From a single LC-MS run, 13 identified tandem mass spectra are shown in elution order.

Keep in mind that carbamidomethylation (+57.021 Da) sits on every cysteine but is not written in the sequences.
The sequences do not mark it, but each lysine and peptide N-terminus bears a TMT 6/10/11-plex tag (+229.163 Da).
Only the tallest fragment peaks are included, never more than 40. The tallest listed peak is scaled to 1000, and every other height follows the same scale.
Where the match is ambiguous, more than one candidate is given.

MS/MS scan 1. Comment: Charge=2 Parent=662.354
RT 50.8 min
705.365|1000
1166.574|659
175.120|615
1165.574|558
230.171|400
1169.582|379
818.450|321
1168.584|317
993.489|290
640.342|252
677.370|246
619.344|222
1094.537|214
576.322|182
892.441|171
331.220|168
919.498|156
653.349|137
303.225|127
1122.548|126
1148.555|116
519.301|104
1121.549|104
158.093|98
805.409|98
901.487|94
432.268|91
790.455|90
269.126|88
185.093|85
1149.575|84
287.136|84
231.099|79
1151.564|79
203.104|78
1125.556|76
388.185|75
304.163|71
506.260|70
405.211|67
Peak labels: 705.365 is b5; 175.120 is y1; 230.171 is cleaved tag; 818.450 is b6; 993.489 is y9; 677.370 is a5; 619.344 is y5; 576.322 is b4; 892.441 is y8; 331.220 is b1; 919.498 is b7; 653.349 is precursor-H2O²⁺; 303.225 is a1; 519.301 is b3; 158.093 is y1-NH3; 805.409 is y7; 901.487 is b7-H2O; 432.268 is b2; 790.455 is a6; 185.093 is internal-TT-H2O; 287.136 is y2-NH3; 231.099 is internal-TE; 203.104 is internal-TT; 388.185 is y3-NH3; 304.163 is y2; 506.260 is y4; 405.211 is y3
First choice: TTSGEITTER
Confidence: near certain
Monoisotopic mass: 1322.6881 Da

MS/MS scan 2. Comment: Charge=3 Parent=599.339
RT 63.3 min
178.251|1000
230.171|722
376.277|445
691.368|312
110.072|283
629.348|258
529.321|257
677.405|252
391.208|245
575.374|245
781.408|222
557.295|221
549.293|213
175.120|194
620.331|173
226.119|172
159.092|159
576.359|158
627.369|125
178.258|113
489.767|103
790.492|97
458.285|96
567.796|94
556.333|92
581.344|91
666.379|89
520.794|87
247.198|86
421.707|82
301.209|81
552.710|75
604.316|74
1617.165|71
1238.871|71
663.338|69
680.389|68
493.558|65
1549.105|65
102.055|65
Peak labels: 230.171 is cleaved tag; 376.277 is y1; 110.072 is immonium H; 529.321 is b3; 677.405 is y4; 391.208 is b5²⁺; 781.408 is b5; 576.359 is y3; 790.492 is y5; 458.285 is b2; 666.379 is b4; 102.055 is immonium E
First choice: EVAHDPQLTAEK
Confidence: near certain
Monoisotopic mass: 1794.9882 Da

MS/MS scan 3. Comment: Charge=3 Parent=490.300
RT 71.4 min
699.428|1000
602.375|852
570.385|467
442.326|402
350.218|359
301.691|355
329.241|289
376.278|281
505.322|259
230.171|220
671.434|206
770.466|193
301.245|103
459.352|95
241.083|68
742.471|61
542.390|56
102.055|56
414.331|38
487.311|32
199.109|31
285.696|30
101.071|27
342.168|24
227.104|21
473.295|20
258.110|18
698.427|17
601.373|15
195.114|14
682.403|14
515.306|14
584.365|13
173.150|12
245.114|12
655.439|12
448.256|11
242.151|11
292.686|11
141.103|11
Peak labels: 699.428 is b4; 602.375 is y3; 570.385 is b3; 442.326 is b2; 350.218 is y4²⁺; 301.691 is y3²⁺; 329.241 is b1; 376.278 is y1; 505.322 is y2; 230.171 is cleaved tag; 671.434 is a4; 770.466 is b5; 301.245 is a1; 742.471 is a5; 542.390 is a3; 102.055 is immonium E; 414.331 is a2; 487.311 is y2-H2O; 199.109 is internal-PE-CO; 101.071 is immonium Q; 227.104 is internal-PE; 258.110 is internal-QE; 195.114 is internal-PP; 682.403 is b4-NH3; 584.365 is y3-H2O; 242.151 is internal-IQ; 292.686 is y3-H2O²⁺
First choice: VIQEAPPEK
Confidence: near certain
Monoisotopic mass: 1467.8703 Da

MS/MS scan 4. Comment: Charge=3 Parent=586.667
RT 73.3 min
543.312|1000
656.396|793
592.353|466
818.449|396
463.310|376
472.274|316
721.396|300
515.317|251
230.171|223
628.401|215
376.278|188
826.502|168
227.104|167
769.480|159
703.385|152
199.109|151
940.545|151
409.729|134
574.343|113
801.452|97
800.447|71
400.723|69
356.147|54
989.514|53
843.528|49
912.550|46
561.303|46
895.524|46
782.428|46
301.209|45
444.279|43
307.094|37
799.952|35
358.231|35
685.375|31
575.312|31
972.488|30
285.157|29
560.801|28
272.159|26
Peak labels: 543.312 is b4; 656.396 is b5; 592.353 is y3; 818.449 is y5; 463.310 is y2; 472.274 is b3; 721.396 is y4; 515.317 is a4; 230.171 is cleaved tag; 628.401 is a5; 376.278 is y1; 826.502 is b7; 227.104 is internal-PE; 769.480 is b6; 703.385 is y4-H2O; 199.109 is internal-PE-CO; 940.545 is b8; 409.729 is y5²⁺; 574.343 is y3-H2O; 800.447 is y5-H2O; 400.723 is y5-H2O²⁺; 356.147 is internal-PEE; 989.514 is y7; 912.550 is a8; 301.209 is b1; 444.279 is a3; 358.231 is b2; 972.488 is y7-NH3; 285.157 is internal-IGN
First choice: AGNAIIGNPEESK
Confidence: near certain
Monoisotopic mass: 1756.9725 Da

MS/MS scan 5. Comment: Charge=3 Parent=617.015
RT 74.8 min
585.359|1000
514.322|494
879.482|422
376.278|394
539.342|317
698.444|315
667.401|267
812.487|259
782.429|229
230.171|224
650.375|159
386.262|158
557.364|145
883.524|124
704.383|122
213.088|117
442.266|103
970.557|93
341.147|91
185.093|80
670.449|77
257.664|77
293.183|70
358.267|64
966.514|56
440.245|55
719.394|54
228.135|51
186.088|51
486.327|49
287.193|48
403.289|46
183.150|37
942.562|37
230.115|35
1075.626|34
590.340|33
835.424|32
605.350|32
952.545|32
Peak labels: 585.359 is b4; 514.322 is b3; 879.482 is y5; 376.278 is y1; 539.342 is y2; 698.444 is b5; 667.401 is y3; 812.487 is b6; 782.429 is y4; 230.171 is cleaved tag; 650.375 is y3-NH3; 386.262 is b2; 557.364 is a4; 883.524 is b7; 213.088 is internal-PD; 970.557 is b8; 341.147 is internal-PDQ; 185.093 is internal-SP; 670.449 is a5; 358.267 is a2; 966.514 is y6; 440.245 is y5²⁺; 228.135 is internal-VQ; 186.088 is internal-NA; 486.327 is a3; 287.193 is b1; 942.562 is a8; 952.545 is b8-H2O
First choice: GVQAINASPDQYK
Confidence: near certain
Monoisotopic mass: 1848.0147 Da

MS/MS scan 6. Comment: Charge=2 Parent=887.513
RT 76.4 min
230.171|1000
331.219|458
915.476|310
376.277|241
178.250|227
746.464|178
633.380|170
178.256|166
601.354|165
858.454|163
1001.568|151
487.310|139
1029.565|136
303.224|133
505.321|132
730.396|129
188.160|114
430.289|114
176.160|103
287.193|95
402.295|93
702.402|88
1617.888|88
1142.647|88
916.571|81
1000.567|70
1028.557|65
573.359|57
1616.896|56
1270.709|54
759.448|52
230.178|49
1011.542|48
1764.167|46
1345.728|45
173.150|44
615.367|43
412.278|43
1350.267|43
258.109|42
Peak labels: 230.171 is cleaved tag; 331.219 is b1; 915.476 is b7; 376.277 is y1; 746.464 is y4; 633.380 is y3; 601.354 is b4; 858.454 is b6; 487.310 is b3; 303.224 is a1; 505.321 is y2; 730.396 is b5; 430.289 is b2; 402.295 is a2; 702.402 is a5; 916.571 is y6; 1000.567 is a8; 1028.557 is b8; 573.359 is a4; 1011.542 is b8-NH3; 615.367 is y3-H2O; 412.278 is b2-H2O; 258.109 is internal-EQ
First choice: TVGNEQGILQEK
Confidence: near certain
Monoisotopic mass: 1773.0038 Da

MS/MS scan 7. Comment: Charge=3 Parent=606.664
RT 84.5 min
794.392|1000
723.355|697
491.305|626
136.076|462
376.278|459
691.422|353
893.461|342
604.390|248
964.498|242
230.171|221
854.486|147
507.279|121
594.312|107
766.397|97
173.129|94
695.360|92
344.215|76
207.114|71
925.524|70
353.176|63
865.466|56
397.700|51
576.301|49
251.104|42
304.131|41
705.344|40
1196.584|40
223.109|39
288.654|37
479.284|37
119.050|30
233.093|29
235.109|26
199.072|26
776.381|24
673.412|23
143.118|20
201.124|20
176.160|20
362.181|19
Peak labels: 794.392 is b5; 723.355 is b4; 491.305 is y2; 136.076 is immonium Y; 376.278 is y1; 691.422 is y4; 893.461 is b6; 604.390 is y3; 964.498 is b7; 230.171 is cleaved tag; 854.486 is y5; 507.279 is b2; 594.312 is b3; 766.397 is a5; 173.129 is internal-SI-CO; 695.360 is a4; 344.215 is b1; 207.114 is internal-AY-CO; 925.524 is y6; 865.466 is a6; 576.301 is b3-H2O; 251.104 is internal-YS; 705.344 is b4-H2O; 1196.584 is b9-H2O; 223.109 is internal-YS-CO; 479.284 is a2; 233.093 is internal-YS-H2O; 235.109 is internal-AY; 776.381 is b5-H2O; 673.412 is y4-H2O; 201.124 is internal-SI
First choice: NYSEAVAYSIDK
Confidence: near certain
Monoisotopic mass: 1816.9613 Da

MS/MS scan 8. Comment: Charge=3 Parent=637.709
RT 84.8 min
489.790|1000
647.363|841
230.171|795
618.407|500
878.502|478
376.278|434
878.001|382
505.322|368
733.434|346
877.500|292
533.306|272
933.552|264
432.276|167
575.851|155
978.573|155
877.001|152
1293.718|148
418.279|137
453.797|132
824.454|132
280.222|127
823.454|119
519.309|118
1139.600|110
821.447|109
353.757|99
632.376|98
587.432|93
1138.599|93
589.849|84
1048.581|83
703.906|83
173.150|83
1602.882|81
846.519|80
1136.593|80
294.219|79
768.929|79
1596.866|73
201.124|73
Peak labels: 489.790 is b4²⁺; 647.363 is b7²⁺; 230.171 is cleaved tag; 618.407 is y3; 376.278 is y1; 505.322 is y2; 733.434 is y4; 533.306 is b5²⁺; 933.552 is y6; 432.276 is b3²⁺; 978.573 is b4; 1293.718 is b7; 587.432 is b1; 589.849 is b6²⁺; 1048.581 is y7; 703.906 is b8²⁺; 846.519 is y5; 294.219 is b1²⁺; 201.124 is internal-SL
First choice: KFEDSLDLEK
Confidence: near certain
Monoisotopic mass: 1910.0969 Da

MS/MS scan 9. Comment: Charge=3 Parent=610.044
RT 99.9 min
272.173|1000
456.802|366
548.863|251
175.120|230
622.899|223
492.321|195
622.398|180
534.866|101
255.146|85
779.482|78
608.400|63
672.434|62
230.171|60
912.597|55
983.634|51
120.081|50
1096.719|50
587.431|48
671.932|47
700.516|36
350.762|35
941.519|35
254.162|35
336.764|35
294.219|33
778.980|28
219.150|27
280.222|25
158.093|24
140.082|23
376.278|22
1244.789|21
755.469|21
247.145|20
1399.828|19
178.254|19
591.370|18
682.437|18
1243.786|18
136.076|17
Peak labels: 272.173 is y2; 456.802 is b4²⁺; 548.863 is b6²⁺; 175.120 is y1; 622.899 is b7²⁺+i; 492.321 is b5²⁺; 622.398 is b7²⁺; 255.146 is y2-NH3; 672.434 is b8²⁺+i; 230.171 is cleaved tag; 912.597 is b4; 983.634 is b5; 120.081 is immonium F; 1096.719 is b6; 587.431 is b1; 671.932 is b8²⁺; 700.516 is b2; 350.762 is b2²⁺; 254.162 is y2-H2O; 294.219 is b1²⁺; 778.980 is b10²⁺; 219.150 is internal-FV-CO; 158.093 is y1-NH3; 1244.789 is b7+i; 247.145 is internal-FV; 1243.786 is b7
First choice: KLPDALFVVDPR
Confidence: near certain
Monoisotopic mass: 1827.1024 Da

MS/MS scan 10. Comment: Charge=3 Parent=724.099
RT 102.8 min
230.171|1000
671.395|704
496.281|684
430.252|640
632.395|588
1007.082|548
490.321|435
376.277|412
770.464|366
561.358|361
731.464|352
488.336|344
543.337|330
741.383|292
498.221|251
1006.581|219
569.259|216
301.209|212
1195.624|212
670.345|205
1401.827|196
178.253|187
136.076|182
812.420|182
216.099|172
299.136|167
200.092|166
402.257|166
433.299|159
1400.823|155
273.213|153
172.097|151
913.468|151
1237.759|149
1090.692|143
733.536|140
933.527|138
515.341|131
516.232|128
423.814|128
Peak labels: 230.171 is cleaved tag; 671.395 is b4; 430.252 is b2; 376.277 is y1; 770.464 is b5; 488.336 is y4²⁺; 543.337 is b3; 301.209 is b1; 1195.624 is b8; 1401.827 is y7+i; 136.076 is immonium Y; 402.257 is a2; 1400.823 is y7; 273.213 is a1; 1237.759 is y6; 1090.692 is y5; 733.536 is y2; 933.527 is b6; 515.341 is a3; 423.814 is y3²⁺
First choice: AEIQVYFDELKK
Confidence: near certain
Monoisotopic mass: 2169.2654 Da

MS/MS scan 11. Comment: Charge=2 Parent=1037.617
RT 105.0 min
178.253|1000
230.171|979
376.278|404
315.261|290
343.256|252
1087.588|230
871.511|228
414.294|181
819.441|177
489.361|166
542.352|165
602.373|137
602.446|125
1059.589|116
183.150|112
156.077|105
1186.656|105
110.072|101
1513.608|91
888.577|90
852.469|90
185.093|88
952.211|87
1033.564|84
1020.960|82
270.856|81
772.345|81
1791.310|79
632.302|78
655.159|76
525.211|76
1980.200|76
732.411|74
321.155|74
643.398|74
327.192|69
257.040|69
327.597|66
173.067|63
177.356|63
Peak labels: 230.171 is cleaved tag; 376.278 is y1; 315.261 is a1; 343.256 is b1; 1087.588 is b8; 871.511 is b6; 414.294 is b2; 489.361 is y2; 542.352 is b3; 602.446 is y3; 1059.589 is a8; 1186.656 is b9; 888.577 is y6; 643.398 is b4
First choice: IAQTLDSEVGQTLIK
Confidence: near certain
Monoisotopic mass: 2073.2087 Da

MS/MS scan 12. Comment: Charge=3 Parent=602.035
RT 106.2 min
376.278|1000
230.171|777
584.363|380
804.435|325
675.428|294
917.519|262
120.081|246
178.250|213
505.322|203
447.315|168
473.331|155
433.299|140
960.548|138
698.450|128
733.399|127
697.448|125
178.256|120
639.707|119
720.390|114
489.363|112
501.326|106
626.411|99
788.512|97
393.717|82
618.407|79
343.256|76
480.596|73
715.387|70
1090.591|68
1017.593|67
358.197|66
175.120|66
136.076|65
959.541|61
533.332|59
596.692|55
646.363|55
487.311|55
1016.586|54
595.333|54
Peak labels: 376.278 is y1; 230.171 is cleaved tag; 804.435 is b6; 675.428 is y4; 917.519 is b7; 505.322 is y2; 733.399 is b5; 788.512 is y5; 618.407 is y3; 715.387 is b5-H2O; 1017.593 is b8+i; 646.363 is b4; 487.311 is y2-H2O; 1016.586 is b8
First choice: STVESALVLGLEK
Confidence: near certain
Monoisotopic mass: 1803.0759 Da

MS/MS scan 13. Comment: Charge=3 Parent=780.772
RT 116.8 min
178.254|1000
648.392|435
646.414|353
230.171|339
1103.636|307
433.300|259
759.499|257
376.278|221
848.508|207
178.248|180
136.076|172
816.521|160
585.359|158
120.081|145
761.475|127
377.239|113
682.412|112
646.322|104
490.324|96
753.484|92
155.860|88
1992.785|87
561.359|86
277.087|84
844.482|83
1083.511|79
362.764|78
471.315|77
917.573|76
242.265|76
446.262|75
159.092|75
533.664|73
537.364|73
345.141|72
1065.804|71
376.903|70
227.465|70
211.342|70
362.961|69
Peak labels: 648.392 is y4; 646.414 is b4; 230.171 is cleaved tag; 1103.636 is b9; 433.300 is y2; 759.499 is b5; 376.278 is y1; 848.508 is y6; 816.521 is b6; 120.081 is immonium F; 761.475 is y5; 377.239 is b1; 490.324 is b2; 561.359 is y3; 277.087 is internal-M[Oxidation]E; 917.573 is b7; 345.141 is internal-GTAD
First choice: FLGVLGTADIM[Oxidation]ESLSQGK
Confidence: near certain
Monoisotopic mass: 2339.2812 Da

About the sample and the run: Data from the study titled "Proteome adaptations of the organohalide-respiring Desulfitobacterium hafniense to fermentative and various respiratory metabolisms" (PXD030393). The sample is from Desulfitobacterium hafniense DCB-2. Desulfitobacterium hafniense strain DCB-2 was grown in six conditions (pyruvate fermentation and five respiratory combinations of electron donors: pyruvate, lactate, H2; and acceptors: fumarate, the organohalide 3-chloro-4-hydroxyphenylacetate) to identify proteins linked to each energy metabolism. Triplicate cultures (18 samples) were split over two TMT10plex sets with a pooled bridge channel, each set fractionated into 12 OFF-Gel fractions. Proteolysis: trypsin. Which instrument and fragmentation? Orbitrap Fusion Lumos and HCD.